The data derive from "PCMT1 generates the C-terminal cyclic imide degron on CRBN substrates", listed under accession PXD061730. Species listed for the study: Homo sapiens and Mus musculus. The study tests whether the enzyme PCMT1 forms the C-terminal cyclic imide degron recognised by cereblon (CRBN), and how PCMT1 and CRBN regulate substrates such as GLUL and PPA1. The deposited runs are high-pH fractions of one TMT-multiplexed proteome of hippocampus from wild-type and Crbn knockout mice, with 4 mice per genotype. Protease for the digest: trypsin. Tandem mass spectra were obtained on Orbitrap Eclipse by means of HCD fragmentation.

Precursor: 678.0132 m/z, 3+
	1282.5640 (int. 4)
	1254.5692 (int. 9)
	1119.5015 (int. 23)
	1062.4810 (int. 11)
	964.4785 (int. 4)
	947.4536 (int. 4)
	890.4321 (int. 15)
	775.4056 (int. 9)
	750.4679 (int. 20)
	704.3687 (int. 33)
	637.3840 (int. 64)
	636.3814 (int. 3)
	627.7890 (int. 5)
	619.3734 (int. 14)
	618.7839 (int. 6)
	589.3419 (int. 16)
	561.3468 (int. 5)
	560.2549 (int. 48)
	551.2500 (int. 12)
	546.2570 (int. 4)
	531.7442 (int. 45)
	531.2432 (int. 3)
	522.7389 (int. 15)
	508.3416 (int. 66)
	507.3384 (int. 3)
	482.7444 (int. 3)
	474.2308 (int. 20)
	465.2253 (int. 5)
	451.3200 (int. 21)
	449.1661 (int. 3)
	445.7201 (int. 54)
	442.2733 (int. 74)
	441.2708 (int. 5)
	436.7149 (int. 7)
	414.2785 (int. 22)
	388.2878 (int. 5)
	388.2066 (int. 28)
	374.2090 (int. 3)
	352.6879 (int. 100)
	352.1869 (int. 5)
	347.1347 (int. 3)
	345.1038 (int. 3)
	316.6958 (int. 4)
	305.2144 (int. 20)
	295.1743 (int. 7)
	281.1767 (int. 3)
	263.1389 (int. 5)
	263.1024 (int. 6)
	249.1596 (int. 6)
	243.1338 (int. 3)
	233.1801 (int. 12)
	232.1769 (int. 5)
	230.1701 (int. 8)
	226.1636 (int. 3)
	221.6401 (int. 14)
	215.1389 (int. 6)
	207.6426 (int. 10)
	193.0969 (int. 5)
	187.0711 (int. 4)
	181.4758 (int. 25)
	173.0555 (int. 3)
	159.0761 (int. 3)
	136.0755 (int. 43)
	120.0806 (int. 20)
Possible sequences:
- [Acetyl]-MSGFSPELIDYLEGK[TMTpro], 90%
Modifications: acetylation on the N-terminus and a TMTpro tag on K15
Formula: C86[13C]7H143N17[15N]2O29S
Calculated monoisotopic mass: 2031.0195 Da
Precursor mass error: -0.9 ppm
Bonds covered: 5 of 14
Annotated peaks:
imm F: 120.0806
imm Y: 136.0755
y1^2+: 226.1636
cleaved tag: 305.2144
y1: 451.3200
y2: 508.3416
y3-H2O: 619.3734
y3: 637.3840
y4: 750.4679
b10: 1119.5015
a11: 1254.5692
b11: 1282.5640